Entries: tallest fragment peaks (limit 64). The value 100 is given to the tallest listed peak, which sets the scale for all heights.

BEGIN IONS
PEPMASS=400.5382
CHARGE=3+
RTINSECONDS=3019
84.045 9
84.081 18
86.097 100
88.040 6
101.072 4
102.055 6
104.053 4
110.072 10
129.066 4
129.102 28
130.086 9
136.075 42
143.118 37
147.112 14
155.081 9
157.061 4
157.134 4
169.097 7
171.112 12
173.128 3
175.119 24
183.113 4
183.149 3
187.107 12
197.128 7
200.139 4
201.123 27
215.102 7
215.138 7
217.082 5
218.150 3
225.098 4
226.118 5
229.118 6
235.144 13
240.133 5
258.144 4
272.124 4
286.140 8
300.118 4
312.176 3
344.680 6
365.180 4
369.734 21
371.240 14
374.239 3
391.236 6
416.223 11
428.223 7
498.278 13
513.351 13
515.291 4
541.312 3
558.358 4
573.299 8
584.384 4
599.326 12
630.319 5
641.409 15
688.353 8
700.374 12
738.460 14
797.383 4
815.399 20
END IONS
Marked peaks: 175.119: y1 +R, 312.176: y2 +H, 498.278: y4 +VS, 599.326: y5 +T, 700.374: y6 +T, 815.399: y7 +D, 215.102: b2 +VD, 272.124: b3 +G, 797.383: y7-H2O, 187.107: a2, 286.140: internal DGI, 86.097: Imm-L/I, 88.040: Imm-D, 110.072: Imm-H
Proposed peptides:
* VDGIDTTVSHR [almost certain]
Chemical formula: C49H82N16O19; Share of listed intensity explained: 34%; Backbone bonds with an ion: 8 of 10; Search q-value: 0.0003; From protein: Prolyl endopeptidase (LOC100820540, I1NF29); Protein positions: 342-352; Order taken from the database: V1-D2, V8-S9

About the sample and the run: Sample species: Glycine max. Leaf protein extracted with a plant total protein kit after methanol/acetone washes, tryptic digestion, shotgun LC-MS/MS on Orbitrap, Mascot search against soybean RefSeq. Experimental condition: material: leaf; setting: growth chamber, vermiculite; time: 28 days after planting. Enzyme: trypsin. Analysis was carried out on Q Exactive HF.